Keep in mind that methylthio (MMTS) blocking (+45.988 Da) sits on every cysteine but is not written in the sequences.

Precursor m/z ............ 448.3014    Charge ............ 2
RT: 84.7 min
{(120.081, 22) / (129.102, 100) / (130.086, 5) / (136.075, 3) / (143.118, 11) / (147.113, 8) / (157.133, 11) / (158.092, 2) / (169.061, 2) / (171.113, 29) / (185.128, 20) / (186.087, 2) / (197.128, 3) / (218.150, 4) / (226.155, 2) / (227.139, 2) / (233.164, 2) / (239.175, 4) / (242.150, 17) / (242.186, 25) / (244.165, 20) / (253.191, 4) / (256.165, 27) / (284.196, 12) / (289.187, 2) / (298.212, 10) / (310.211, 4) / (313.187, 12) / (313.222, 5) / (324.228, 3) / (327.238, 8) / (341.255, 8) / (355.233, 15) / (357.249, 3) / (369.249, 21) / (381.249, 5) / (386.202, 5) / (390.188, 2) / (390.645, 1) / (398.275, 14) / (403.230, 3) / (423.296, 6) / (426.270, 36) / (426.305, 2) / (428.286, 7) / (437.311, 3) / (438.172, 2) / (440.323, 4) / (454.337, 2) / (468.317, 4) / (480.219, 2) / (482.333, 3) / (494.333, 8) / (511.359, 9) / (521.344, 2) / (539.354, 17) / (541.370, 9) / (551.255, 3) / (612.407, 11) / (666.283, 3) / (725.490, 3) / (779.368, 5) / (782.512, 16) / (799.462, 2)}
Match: IGLALALKP
Est. probability: 0.99
Chemical formula: C43H78N10O10
Calculated monoisotopic mass: 894.5902 Da
Precursor mass error: -2.2 ppm
Residues whose order the peaks leave open: K8-P9
Fragment ions: 171.113 = b2; 256.165 = internal-ALA; 369.249 = internal-LALA; 244.165 = y2; 242.150 = internal-GLA; 539.354 = b6; 782.512 = y8; 355.233 = b4; 284.196 = b3; 143.118 = a2; 612.407 = y6; 298.212 = internal-LAL; 541.370 = y5; 511.359 = a6; 327.238 = a4; 428.286 = y4; 313.222 = internal-ALK; 468.317 = b5; 440.323 = a5; 725.490 = y7; 357.249 = y3; 227.139 = y2-NH3; 426.305 = internal-LALK; 226.155 = y2-H2O; 521.344 = b6-H2O

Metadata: The sample derives from Marchantia polymorpha. enzyme=trypsin. For these measurements the instrument was Orbitrap Exploris 480 and fragmentation was done by HCD.